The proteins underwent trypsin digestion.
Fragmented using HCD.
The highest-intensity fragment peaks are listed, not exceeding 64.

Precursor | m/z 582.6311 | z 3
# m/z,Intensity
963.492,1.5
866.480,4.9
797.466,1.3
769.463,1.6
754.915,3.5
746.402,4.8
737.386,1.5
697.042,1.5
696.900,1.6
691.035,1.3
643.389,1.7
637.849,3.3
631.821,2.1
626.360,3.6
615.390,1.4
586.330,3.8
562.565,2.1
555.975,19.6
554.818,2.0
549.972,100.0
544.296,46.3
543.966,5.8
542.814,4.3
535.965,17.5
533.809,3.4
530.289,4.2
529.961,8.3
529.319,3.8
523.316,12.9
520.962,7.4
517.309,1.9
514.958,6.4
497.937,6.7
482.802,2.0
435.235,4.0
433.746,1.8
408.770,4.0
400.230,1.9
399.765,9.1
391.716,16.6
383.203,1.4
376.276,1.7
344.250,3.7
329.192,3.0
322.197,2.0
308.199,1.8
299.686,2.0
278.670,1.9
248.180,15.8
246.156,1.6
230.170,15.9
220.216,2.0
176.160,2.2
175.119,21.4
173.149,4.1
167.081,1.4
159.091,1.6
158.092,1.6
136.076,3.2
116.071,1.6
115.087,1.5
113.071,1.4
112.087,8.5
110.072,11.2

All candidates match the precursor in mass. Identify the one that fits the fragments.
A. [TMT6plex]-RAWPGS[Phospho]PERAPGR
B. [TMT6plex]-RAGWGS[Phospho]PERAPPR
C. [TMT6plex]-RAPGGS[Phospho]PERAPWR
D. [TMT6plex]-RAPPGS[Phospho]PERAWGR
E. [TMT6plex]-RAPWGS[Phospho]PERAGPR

Answer: A ([TMT6plex]-RAWPGS[Phospho]PERAPGR). b and y ion matches: 8 for A, 1 for B, 1 for C, 1 for D and 6 for E.

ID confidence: confident, 99%
Explained peaks: 175.12 = y1 +R, 329.19 = y3 +PG, 400.23 = y4 +A, 278.67 = y5++ +R, 391.72 = y7++ +PE, 643.39 = b3 +[TMT6plex]-RAW, 322.20 = b3++, 797.47 = b5 +PG, 158.09 = y1-NH3, 383.20 = y4-NH3, 631.82 = y12-H3PO4++, 626.36 = b3-NH3, 866.48 = b6-H3PO4, 433.75 = b6-H3PO4++, 615.39 = a3, 769.46 = a5, 549.97 = precursor-H3PO4+++, 112.09 = immonium R-NH3, 159.09 = immonium W, 230.17 = cleaved tag